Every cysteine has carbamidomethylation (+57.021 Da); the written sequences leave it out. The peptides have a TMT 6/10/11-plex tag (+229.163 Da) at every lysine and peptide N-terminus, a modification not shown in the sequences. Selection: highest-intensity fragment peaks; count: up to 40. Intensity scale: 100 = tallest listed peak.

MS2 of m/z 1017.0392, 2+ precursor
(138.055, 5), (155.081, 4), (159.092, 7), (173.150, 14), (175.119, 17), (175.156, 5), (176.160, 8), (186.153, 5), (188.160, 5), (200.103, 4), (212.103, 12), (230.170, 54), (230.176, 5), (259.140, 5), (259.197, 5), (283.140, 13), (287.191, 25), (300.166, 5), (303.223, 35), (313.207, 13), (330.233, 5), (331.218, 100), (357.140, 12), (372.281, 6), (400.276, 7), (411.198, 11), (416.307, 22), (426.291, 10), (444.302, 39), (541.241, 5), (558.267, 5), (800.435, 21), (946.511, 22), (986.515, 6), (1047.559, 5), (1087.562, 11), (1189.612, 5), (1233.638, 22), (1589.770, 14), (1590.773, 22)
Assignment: TLPGSDWTPNAQFITR 90%
Formula: C89[13C]4H142N23[15N]O27; Monoisotopic mass: 2032.0581 Da; From protein: Methionine--tRNA ligase, cytoplasmic (MARS1, P56192); Location: 468-483; Protein's organism: Homo sapiens; Measured neutral mass: 2032.064 Da; Stretches of unproven order: P3-D6, P9-T15
What each peak is: b(1) at 331.218, cleaved tag at 230.170, b(2) at 444.302, a(1) at 303.223, y(14) iso1 at 1590.773, y(8) at 946.511, a(2) at 416.307, y(10) at 1233.638, b(6) at 800.435, y(1) at 175.119, y(14) at 1589.770, internal PNA at 283.140, internal PGSD at 357.140, internal PN at 212.103, internal PNAQ at 411.198, b(8) at 1087.562, b(2)-H2O at 426.291, imm W at 159.092, b(7) at 986.515, y(2)-NH3 at 259.140, y(9) at 1047.559, internal PNAQF at 558.267, internal PG at 155.081, internal AQ at 200.103

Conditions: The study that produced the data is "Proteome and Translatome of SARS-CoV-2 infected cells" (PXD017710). Organism(s): Homo sapiens. Experimental condition: run type: fraction series; material: cells; fraction: 6. Proteins were proteolysed with trypsin. Acquired on Q Exactive HF with HCD.